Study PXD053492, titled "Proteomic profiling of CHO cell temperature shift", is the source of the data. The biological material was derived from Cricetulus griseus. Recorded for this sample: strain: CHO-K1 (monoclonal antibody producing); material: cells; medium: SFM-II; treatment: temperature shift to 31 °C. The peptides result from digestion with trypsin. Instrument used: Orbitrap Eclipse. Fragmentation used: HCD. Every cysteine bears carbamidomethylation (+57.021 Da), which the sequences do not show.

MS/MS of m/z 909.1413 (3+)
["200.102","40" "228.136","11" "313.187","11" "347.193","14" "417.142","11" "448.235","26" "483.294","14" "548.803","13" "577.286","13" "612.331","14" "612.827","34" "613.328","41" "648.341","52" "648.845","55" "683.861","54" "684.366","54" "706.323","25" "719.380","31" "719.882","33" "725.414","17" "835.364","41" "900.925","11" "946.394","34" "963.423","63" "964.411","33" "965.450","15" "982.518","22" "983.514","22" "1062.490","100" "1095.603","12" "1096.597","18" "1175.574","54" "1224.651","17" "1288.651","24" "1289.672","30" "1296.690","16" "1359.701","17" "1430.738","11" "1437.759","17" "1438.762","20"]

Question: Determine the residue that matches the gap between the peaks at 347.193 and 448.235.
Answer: With a residue mass of 101.048, threonine (T) matches the gap of 101.042.

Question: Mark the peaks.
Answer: 347.193 y3; 448.235 y4; 577.286 y5; 706.323 y6; 835.364 y7; 963.423 y8; 1062.490 y9; 1175.574 y10; 1288.651 y11; 1359.701 y12; 1430.738 y13; 200.102 b2; 313.187 b3; 483.294 b5; 612.331 b6; 725.414 b7; 982.518 b9; 1095.603 b10; 1224.651 b11; 1437.759 b14; 946.394 y8-NH3; 228.136 int. VQ; 983.514 b9 isotope; 1438.762 b14 isotope

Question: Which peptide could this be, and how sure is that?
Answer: AQLGLELQELEAAALLVQEEETAEK
Confidence in the match: very strong, 99%
Also possible: none

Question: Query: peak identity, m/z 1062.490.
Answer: Ion: y9. m/z: 1062.490. Corresponds to the last 9 residues (VQEEETAEK), charge 1+.